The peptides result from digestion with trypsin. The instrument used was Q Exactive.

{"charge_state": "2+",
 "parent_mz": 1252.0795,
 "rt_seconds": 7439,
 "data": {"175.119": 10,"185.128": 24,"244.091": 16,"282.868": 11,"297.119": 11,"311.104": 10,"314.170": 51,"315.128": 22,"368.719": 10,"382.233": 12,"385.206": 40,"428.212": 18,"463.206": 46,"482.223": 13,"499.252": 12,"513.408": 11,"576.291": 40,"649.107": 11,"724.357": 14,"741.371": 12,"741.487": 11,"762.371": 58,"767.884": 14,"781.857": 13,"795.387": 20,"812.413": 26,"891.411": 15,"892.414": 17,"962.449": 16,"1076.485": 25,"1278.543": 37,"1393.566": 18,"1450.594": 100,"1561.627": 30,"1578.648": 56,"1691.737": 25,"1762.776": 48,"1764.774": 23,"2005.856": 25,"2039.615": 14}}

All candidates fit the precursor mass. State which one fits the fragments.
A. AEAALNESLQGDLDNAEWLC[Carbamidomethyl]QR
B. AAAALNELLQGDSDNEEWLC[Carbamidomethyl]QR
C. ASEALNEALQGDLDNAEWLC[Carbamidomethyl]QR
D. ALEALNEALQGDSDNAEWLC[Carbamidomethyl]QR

Option D, ALEALNEALQGDSDNAEWLC[Carbamidomethyl]QR.

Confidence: very high, 99%
Fragment ions: [(1450.594, "y12"), (762.371, "y5"), (1578.648, "y13"), (314.170, "b3"), (1762.776, "y15"), (463.206, "y3"), (576.291, "y4"), (385.206, "b4"), (1278.543, "y10"), (1561.627, "y13-NH3"), (812.413, "b8"), (1076.485, "y8"), (1691.737, "y14"), (2005.856, "y17"), (185.128, "b2"), (315.128, "internal NEA"), (795.387, "b8-NH3"), (428.212, "internal EALN"), (1393.566, "y11"), (892.414, "y6 isotope"), (244.091, "internal NE"), (962.449, "y7"), (891.411, "y6"), (741.371, "b7"), (297.119, "internal NEA-H2O"), (175.119, "y1")]